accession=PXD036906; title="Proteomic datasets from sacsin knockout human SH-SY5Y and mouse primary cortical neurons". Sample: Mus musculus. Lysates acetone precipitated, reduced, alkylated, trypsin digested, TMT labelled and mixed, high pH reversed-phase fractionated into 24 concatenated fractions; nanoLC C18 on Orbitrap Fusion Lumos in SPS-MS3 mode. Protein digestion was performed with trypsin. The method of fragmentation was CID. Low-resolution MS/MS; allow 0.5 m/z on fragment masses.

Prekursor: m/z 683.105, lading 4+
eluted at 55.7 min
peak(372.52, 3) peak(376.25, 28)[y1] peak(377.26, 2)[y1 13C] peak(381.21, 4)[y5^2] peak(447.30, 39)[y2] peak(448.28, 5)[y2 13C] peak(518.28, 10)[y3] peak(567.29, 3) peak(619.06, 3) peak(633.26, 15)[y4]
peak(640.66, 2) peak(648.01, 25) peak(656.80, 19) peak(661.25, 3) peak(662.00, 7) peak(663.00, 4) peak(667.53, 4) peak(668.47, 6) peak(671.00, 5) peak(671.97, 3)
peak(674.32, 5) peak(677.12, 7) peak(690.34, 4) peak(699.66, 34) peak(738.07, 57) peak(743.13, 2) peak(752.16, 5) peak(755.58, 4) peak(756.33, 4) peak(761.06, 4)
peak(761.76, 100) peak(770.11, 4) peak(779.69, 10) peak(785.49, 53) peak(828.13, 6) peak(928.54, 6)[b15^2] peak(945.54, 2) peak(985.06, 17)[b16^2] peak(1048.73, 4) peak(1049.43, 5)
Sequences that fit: {"[TMT6plex]-M[Carbamidomethyl]PFPVNHGASSEDSLLQDAAK[TMT6plex]": "40%", "[TMT6plex]-MPFPVNH[Carbamidomethyl]GASSEDSLLQDAAK[TMT6plex]": "30%"}